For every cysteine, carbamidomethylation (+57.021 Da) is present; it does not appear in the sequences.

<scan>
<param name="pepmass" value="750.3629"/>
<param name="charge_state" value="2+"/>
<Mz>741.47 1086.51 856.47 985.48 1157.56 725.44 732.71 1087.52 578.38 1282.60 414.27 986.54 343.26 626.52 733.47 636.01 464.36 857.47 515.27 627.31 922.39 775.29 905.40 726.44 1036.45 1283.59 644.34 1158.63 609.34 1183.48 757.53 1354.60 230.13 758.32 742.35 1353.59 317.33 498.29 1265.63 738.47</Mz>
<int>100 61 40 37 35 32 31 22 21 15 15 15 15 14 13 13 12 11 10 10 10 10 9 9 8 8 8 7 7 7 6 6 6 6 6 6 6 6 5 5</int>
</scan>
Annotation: y3 (317.33) | y4 (464.36) | y5 (578.38) | y6 (725.44) | y7 (856.47) | y8 (985.48) | y9 (1086.51) | y10 (1157.56) | y11 2+ (636.01) | b2 (230.13) | b3 (343.26) | b4 (414.27) | b5 (515.27) | b6 (644.34) | b7 (775.29) | b8 (922.39) | b9 (1036.45) | b10 (1183.48) | b11 (1282.60) | b12 (1353.59) | b5-NH3 (498.29) | b7-H2O (757.53) | b8-NH3 (905.40) | b11-NH3 (1265.63) | parent-H2O 2+ (741.47) | y6 M+1 (726.44) | y7 M+1 (857.47) | y8 M+1 (986.54) | y9 M+1 (1087.52) | y10 M+1 (1158.63) | b11 M+1 (1283.59) | b12 M+1 (1354.60)
Likeliest peptide: DNLATEMFNFVAK
ID confidence: firm
PTMs: none
Calculated mass: 1498.7126 Da
Precursor error: -0.9 ppm
Matched intensity: 86%
Measured neutral mass: 1498.711 Da

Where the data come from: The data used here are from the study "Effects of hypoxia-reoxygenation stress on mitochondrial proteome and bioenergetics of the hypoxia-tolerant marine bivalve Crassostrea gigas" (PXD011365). The sample was obtained from Magallana gigas. The proteins were cleaved with trypsin. Fragment m/z values are accurate only to about 0.5.